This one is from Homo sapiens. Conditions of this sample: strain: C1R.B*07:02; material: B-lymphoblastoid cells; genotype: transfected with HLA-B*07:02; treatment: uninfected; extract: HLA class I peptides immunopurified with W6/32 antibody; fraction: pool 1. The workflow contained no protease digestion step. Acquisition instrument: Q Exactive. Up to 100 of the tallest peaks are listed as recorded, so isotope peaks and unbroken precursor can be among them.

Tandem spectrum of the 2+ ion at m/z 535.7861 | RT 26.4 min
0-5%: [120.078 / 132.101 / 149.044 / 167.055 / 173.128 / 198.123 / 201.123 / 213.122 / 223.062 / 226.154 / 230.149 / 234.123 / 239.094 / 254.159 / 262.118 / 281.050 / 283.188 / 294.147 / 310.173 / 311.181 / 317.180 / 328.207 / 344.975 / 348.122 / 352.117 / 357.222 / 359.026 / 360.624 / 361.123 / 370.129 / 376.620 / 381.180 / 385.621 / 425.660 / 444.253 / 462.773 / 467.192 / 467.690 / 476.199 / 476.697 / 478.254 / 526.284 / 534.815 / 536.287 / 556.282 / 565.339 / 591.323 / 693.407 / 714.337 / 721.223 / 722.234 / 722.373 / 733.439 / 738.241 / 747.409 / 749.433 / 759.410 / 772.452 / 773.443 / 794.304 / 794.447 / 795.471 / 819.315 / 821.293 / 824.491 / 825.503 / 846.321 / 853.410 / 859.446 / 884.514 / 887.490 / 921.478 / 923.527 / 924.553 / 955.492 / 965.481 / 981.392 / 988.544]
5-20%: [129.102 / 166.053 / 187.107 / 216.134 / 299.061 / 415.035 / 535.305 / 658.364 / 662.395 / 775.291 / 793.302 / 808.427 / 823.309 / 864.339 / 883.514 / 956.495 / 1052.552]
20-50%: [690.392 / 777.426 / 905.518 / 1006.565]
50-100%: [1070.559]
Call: SIRSFVSKM[+15.9949] (almost certain)
PTMs: oxidation on M9
Chemical formula: C46H79N13O14S
Explained intensity: 43%
Protein match: Trafficking protein particle complex subunit 1 (TRAPPC1, Q9Y5R8)
Residues: 44-52
Residues the ladder does not order: S1-I2
What each peak is: 1070.559 (parent+), 905.518 (b8+), 690.392 (b6+), 777.426 (b7+), 166.053 (y1+), 662.395 (a6+), 759.410 (b7-H2O+), 749.433 (a7+), 294.147 (y2+), 381.180 (y3+), 591.323 (b5+), 173.128 (a2+), 167.055 (y1+ iso1), 444.253 (b4+), 120.078 (imm F), 230.149 (y2-CH4SO+), 201.123 (b2+), 357.222 (b3+), 317.180 (y3-CH4SO+)